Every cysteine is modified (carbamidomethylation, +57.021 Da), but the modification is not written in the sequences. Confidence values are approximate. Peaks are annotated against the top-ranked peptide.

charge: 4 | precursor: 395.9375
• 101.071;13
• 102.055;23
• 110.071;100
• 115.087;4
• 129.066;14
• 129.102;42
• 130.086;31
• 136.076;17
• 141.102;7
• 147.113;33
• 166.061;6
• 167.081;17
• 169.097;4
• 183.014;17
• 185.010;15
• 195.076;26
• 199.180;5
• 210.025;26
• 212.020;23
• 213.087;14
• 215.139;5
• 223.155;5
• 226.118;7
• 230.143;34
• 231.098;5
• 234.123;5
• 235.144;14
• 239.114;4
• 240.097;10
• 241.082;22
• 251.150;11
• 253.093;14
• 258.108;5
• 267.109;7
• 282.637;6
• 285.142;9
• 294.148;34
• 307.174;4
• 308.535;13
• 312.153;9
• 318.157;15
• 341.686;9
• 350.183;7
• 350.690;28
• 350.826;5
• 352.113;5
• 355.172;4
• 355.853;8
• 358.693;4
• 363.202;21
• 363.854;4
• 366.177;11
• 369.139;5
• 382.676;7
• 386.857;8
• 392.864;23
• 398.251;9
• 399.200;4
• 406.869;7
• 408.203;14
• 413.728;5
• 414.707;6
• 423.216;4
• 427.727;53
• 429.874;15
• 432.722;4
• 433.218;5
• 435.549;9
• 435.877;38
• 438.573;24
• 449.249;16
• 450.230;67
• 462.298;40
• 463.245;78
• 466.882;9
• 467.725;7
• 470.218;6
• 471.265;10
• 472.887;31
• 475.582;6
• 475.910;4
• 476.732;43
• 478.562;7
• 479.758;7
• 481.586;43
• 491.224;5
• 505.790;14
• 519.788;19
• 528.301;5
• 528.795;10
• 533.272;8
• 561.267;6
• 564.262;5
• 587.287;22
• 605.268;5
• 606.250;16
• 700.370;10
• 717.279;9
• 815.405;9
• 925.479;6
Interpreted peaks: 110.071 [Imm-H], 450.230 [y4], 476.732 [y8++], 294.148 [y5++], 350.690 [y6++], 102.055 [a1], 241.082 [b2-H2O], 587.287 [y5], 363.202 [y3], 318.157 [y8+++], 408.203 [y7++], 101.071 [Imm-Q], 366.177 [LHD internal], 700.370 [y6], 341.686 [y6-H2O++], 815.405 [y7], 285.142 [y5-H2O++], 355.853 [y9+++], 533.272 [y9++], 467.725 [y8-H2O++], 369.139 [b3-H2O], 231.098 [a2], 399.200 [y7-H2O++]
Best candidate: EEQELHDIHSTRS
How sure: confident, 99%
PTMs: none | Formula: C64H101N21O26 | Precursor mass error: -1.1 ppm | Specificity: one end was not made by the enzyme

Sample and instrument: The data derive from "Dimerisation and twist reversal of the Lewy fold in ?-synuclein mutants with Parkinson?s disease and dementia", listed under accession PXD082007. This one is from Homo sapiens. The sample: material: brain; extract: sarkosyl-insoluble fraction; method: label-free LC-MS/MS, Q Exactive Plus. The protein sample was treated with trypsin for digestion. For these spectra the fragmentation method was HCD.